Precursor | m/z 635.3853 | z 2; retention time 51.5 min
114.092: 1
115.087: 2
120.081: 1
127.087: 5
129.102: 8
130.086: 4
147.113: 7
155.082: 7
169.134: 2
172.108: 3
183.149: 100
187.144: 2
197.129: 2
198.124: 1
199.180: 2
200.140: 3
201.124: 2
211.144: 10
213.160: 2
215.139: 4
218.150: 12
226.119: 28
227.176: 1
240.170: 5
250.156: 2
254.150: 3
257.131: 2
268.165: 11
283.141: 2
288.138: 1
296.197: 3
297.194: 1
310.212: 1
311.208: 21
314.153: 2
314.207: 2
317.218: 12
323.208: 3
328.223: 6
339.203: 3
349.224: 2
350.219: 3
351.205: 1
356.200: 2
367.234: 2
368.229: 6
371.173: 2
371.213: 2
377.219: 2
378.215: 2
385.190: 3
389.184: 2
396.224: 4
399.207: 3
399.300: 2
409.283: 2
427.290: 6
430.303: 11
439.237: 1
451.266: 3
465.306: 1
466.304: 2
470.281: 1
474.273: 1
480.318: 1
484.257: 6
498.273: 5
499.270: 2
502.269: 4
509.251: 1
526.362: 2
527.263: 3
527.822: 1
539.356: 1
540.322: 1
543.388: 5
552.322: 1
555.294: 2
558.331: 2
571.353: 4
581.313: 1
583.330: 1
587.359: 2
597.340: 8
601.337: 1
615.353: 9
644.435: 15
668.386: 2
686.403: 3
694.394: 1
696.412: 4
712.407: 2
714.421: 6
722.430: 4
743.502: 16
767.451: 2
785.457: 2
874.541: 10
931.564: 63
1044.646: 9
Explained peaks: y1 +K = 147.113 | y2 +A = 218.150 | y3 +V = 317.218 | y4 +L = 430.303 | y5 +L = 543.388 | y6 +T = 644.435 | y7 +V = 743.502 | y8 +M = 874.541 | y9 +G = 931.564 | y10 +I = 1044.646 | y11^2 +P = 571.353 | b3 +AGP = 226.119 | b4 +I = 339.203 | b5 +G = 396.224 | b6 +M = 527.263 | y1-H2O = 129.102 | y1-NH3 = 130.086 | y2-H2O = 200.140 | y2-NH3 = 201.124 | y5-NH3 = 526.362 | y6-NH3^2 = 314.207 | b5-H2O = 378.215 | b6-H2O = 509.251 | a3 = 198.124 | a4 = 311.208 | a5 = 368.229 | a6 = 499.270 | int. GPI = 268.165 | int. GMV = 288.138 | int. TLL-H2O = 310.212 | int. TLL = 328.223 | int. GMVT = 389.184 | int. PIGM = 399.207 | int. VTLL = 427.290 | int. PIGMV = 498.273
Best candidate: AGPIGMVTLLVAK
Conf.: 0.99
Competing matches: -
Molecular formula: C58H104N14O15S; Mass error: +2.7 ppm; Explained intensity: 52%; Source protein: Sorbitol dehydrogenase (SORD, Q00796); Residues: 181-193

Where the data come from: The material is from Homo sapiens. Fragmentation mode: HCD.